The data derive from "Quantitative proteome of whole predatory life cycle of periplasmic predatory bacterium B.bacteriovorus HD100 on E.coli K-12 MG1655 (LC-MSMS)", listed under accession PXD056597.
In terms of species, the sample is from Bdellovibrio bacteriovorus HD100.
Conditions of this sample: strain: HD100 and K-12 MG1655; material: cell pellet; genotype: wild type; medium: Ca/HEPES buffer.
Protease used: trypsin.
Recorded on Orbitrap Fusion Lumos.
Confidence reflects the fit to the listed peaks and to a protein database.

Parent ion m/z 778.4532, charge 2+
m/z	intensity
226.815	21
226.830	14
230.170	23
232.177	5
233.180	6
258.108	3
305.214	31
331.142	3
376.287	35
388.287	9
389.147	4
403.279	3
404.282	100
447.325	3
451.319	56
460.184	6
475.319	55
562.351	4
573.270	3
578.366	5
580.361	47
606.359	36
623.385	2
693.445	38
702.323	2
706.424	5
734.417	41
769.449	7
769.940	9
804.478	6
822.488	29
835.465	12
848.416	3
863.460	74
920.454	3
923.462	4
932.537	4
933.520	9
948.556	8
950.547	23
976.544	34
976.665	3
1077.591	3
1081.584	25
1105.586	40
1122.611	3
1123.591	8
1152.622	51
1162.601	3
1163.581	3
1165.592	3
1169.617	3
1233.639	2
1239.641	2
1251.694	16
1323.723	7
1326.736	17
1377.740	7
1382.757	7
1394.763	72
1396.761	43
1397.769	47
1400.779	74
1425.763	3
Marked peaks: 451.319 (y1 +K(+304.21)); 580.361 (y2 +E); 693.445 (y3 +I); 822.488 (y4 +E); 950.547 (y5 +Q); 1081.584 (y6 +M); 1152.622 (y7 +A); 404.282 (b1 +(+304.21)-V); 475.319 (b2 +A); 606.359 (b3 +M); 734.417 (b4 +Q); 863.460 (b5 +E); 976.544 (b6 +I); 1105.586 (b7 +E); 562.351 (y2-H2O); 804.478 (y4-H2O); 932.537 (y5-H2O); 933.520 (y5-NH3); 376.287 (a1); 447.325 (a2); 578.366 (a3); 706.424 (a4); 835.465 (a5); 1077.591 (a7); 769.449 (precursor-H2O 2+); 769.940 (precursor-NH3 2+); 258.108 (internal QE); 331.142 (internal AMQ); 389.147 (internal MQE); 460.184 (internal AMQE); 305.214 (whole tag)
Candidate: (+304.21)-VAMQEIEK(+304.21)
Estimated confidence: 99%
Molecular formula: C56[13C]14H120N12[15N]4O20S
Error: -1.2 ppm
Share of listed intensity explained: 65%
Backbone bonds with an ion: 7 of 7
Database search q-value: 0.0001
From protein: Cytochrome-c oxidase fixP chain (fixP, Q6MK03)
Species: Bdellovibrio bacteriovorus
Order not fixed by the main ion series: none